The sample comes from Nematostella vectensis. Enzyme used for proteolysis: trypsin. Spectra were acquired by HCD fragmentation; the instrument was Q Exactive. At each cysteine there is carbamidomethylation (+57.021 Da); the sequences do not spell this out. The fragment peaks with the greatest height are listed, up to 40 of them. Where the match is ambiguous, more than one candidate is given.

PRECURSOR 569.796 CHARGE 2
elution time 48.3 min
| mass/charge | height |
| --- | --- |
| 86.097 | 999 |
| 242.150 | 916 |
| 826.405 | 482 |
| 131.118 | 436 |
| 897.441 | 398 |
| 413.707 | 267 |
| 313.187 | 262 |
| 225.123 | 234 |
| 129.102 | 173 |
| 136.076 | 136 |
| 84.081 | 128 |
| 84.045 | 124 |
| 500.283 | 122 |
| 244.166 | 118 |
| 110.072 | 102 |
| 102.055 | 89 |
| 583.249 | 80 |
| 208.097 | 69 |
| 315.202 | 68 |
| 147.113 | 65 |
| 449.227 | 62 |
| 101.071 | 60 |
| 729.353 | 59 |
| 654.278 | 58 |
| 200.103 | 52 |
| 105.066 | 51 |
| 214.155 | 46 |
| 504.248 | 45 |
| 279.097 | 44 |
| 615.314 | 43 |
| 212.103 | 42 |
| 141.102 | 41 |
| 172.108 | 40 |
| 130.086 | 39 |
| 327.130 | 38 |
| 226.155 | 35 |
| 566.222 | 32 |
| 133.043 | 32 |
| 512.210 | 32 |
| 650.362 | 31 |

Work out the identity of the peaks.
imm(Q-NH3) at 84.045 | imm(K-NH3) at 84.081 | imm(L/I) at 86.097 | imm(Q) at 101.071 | y1-H2O at 129.102 | y1-NH3 at 130.086 | y1 at 147.113 | int(QA-CO) at 172.108 | int(QA) at 200.103 | int(PN) at 212.103 | a2 at 214.155 | b2-NH3 at 225.123 | y2-H2O at 226.155 | b2 at 242.150 | y2 at 244.166 | b3 at 313.187 | y3 at 315.202 | int(PND) at 327.130 | y8++ at 413.707 | y9++ at 449.227 | y5 at 500.283 | y10-H2O++ at 504.248 | int(PNDGQ) at 512.210 | int(PNDGQA) at 583.249 | y6 at 615.314 | y7 at 729.353 | y8 at 826.405 | y9 at 897.441

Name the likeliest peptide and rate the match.
LQAPNDGQAPK (confidence 99%)

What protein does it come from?
Thioredoxin-like protein 1 (NEMVEDRAFT_v1g165919, A7S3A4), residues 186 to 196.

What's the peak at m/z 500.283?
Assignment for m/z 500.283: y5, i.e. the last 5 residues (GQAPK), charge 1+.

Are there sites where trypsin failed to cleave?
No missed sites.